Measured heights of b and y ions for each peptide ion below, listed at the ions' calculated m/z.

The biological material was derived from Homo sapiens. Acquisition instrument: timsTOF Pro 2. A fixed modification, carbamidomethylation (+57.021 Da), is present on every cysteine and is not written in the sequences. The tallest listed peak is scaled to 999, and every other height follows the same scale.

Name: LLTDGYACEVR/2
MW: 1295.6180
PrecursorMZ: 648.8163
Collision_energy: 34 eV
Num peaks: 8
328.223 408 b3
563.261 392 y4
634.298 799 y5
797.361 316 y6
854.383 547 y7
969.409 424 y8
1070.457 999 y9
1183.541 636 y10

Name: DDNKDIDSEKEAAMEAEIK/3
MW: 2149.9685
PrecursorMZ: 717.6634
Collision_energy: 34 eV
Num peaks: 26
231.061 448 b2
460.277 584 y4
496.242 208 y9²⁺
580.757 127 b10²⁺
588.226 311 b5
589.319 302 y5
645.278 486 b11²⁺
668.327 321 y12²⁺
701.310 237 b6
716.315 251 b13²⁺
720.360 149 y6
725.840 144 y13²⁺
781.836 371 b14²⁺
782.382 448 y14²⁺
791.397 350 y7
816.337 237 b7
839.896 999 y15²⁺
846.357 311 b15²⁺
862.434 290 y8
903.369 402 b8
903.943 393 y16²⁺
946.397 283 b17²⁺
991.477 371 y9
1032.412 53 b9
1160.507 127 b10
1562.664 187 b14

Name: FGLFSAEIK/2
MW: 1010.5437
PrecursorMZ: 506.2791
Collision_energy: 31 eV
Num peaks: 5
260.197 783 y2
547.309 572 y5
694.377 427 y6
807.461 999 y7
864.483 467 y8

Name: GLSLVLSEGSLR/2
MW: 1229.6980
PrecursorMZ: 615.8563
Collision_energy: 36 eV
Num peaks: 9
371.229 434 b4
432.257 309 y4
470.297 568 b5
561.299 511 y5
648.331 999 y6
761.415 372 y7
860.484 312 y8
973.568 292 y9
1060.600 468 y10

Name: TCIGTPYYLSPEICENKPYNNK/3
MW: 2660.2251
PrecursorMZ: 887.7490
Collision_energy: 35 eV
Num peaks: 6
635.315 304 y5
753.356 641 y12²⁺
1065.004 770 y17²⁺
1069.502 562 b9
1144.039 999 y19²⁺
1200.581 520 y20²⁺

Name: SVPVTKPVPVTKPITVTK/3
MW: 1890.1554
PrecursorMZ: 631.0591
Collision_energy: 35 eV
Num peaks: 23
284.160 278 b3
347.229 528 y3
383.229 303 b4
393.758 646 y7²⁺
484.277 534 b5
542.342 999 y10²⁺
553.334 425 b11²⁺
561.361 347 y5
640.403 375 y12²⁺
658.413 546 y6
704.450 365 y13²⁺
754.974 602 y14²⁺
786.508 456 y7
804.508 612 y15²⁺
808.493 78 b8
822.508 478 b16²⁺
853.035 375 y16²⁺
887.556 244 y8
986.624 265 y9
1083.677 371 y10
1105.662 300 b11
1182.746 200 y11
1279.798 197 y12

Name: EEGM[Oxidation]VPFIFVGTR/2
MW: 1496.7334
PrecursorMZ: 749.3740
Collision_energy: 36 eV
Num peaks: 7
333.188 588 y3
463.149 999 b4
562.218 432 b5
579.325 273 y5
692.409 450 y6
936.530 556 y8
1035.599 213 y9

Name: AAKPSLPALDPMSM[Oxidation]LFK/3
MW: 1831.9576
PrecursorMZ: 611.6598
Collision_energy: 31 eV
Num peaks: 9
425.263 691 b9²⁺
435.217 999 y7²⁺
568.345 469 b6
641.333 439 y5
665.398 555 b7
736.435 626 b8
772.373 474 y6
869.426 500 y7
964.546 519 b10

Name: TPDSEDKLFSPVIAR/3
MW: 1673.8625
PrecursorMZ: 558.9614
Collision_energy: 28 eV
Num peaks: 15
278.184 134 y5²⁺
359.240 511 y3
555.361 488 y5
560.761 794 b10²⁺
642.393 999 y6
645.236 951 b6
681.375 588 y12²⁺
738.888 339 y13²⁺
773.331 430 b7
787.415 755 y14²⁺
789.462 411 y7
886.415 526 b8
902.546 602 y8
1120.516 301 b10
1145.668 268 y10

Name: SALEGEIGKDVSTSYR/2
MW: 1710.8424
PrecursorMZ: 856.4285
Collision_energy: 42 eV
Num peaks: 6
458.225 397 b5
712.362 807 y6
955.484 841 y8
1012.506 329 y9
1099.563 397 b11
1125.590 999 y10